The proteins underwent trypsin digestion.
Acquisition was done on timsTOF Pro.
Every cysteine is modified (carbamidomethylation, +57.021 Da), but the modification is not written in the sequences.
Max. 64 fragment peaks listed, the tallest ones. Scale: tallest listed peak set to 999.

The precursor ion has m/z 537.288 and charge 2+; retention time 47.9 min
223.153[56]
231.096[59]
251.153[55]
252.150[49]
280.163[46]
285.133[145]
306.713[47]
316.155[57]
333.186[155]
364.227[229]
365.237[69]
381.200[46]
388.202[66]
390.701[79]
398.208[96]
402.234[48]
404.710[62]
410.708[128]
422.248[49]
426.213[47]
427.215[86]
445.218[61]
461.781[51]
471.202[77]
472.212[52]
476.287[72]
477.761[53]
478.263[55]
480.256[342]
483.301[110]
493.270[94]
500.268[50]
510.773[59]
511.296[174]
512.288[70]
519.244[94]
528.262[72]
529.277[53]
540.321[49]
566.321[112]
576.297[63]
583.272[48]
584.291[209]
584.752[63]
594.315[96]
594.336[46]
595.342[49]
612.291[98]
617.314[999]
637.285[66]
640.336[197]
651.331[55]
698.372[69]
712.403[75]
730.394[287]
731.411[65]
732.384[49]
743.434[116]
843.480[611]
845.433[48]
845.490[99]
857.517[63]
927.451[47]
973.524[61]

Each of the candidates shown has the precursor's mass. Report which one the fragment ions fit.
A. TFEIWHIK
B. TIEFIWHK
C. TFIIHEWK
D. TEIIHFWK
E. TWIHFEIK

Choice D (TEIIHFWK). Matched b and y ions by option: 0 for A, 1 for B, 1 for C, 8 for D and 0 for E.

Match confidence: confident
Labelled peaks: y4 = 617.314 | y6 = 843.480 | y3 = 480.256 | y5 = 730.394 | int. IHFW = 584.291 | int. IIHF = 511.296 | y2 = 333.186 | a5 = 566.321 | b5 = 594.315 | int. EIIH = 493.270 | b2 = 231.096 | y7-H2O 2+ isotope = 478.263 | y7-H2O 2+ = 477.761 | y6 2+ = 422.248 | b7 = 927.451